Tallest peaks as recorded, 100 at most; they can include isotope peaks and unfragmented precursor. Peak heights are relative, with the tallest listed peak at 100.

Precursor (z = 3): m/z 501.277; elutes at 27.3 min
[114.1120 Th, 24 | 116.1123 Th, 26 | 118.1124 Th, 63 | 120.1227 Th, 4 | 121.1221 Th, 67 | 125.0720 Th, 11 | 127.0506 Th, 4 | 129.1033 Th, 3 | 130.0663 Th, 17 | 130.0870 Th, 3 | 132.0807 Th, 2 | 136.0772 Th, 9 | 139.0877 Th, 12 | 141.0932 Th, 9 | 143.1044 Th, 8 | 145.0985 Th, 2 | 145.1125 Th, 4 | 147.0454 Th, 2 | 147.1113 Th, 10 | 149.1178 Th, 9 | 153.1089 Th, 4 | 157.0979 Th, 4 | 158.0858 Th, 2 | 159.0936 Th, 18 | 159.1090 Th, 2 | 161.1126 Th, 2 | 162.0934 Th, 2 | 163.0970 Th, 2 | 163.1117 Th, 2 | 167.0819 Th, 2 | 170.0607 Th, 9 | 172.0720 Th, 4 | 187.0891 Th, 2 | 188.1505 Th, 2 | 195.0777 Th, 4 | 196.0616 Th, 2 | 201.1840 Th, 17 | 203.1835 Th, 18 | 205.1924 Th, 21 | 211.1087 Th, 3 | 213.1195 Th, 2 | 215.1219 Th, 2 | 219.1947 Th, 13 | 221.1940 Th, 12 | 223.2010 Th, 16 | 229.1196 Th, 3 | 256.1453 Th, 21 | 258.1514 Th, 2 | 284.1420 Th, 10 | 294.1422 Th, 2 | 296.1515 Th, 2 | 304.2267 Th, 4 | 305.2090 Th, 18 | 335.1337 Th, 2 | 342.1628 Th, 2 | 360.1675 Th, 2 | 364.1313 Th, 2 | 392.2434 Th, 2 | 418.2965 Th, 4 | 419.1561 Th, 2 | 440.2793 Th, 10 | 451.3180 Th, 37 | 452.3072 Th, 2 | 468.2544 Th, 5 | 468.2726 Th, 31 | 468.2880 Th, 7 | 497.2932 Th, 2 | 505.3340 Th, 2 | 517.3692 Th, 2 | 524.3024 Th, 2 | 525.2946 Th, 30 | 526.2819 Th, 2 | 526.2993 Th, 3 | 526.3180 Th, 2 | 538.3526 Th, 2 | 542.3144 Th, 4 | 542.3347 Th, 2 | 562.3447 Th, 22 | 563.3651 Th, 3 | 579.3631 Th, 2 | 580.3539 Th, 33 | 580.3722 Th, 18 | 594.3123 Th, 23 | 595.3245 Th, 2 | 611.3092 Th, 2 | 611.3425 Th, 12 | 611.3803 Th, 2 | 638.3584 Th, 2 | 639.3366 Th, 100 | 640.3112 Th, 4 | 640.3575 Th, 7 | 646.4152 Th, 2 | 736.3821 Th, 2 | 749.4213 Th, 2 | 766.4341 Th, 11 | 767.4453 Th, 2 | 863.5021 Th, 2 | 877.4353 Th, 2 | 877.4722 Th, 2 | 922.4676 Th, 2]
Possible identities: {"(+304.21)-YGNPWEK(+304.21)": "99%"}
Modifications: an iTRAQ 8-plex tag on the N-terminus and an iTRAQ 8-plex tag on K7 | Molecular formula: C56[13C]14H104N16[15N]2O18 | Share of listed intensity explained: 57% | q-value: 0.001 | Precursor neutral mass: 1500.809 Da
Ions assigned: y1 at 451.3180 | y2 at 580.3539 | y3 at 766.4341 | b1 at 468.2726 | b2 at 525.2946 | b3 at 639.3366 | b4 at 736.3821 | b5 at 922.4676 | y2-18 at 562.3447 | a1 at 440.2793 | a2 at 497.2932 | a3 at 611.3425 | internal GN at 172.0720 | imm. Y at 136.0772 | imm. W at 159.0936 | tag ion at 305.2090 | tag reporter at 114.1120 | tag reporter at 116.1123 | tag reporter at 118.1124 | tag reporter at 120.1227 | tag reporter at 121.1221 | b2 13C at 526.2993

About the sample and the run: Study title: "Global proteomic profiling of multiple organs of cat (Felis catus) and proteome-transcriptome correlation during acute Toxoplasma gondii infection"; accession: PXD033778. Sample: Felis catus. The enzyme used for digestion was trypsin. Acquisition instrument: TripleTOF 5600.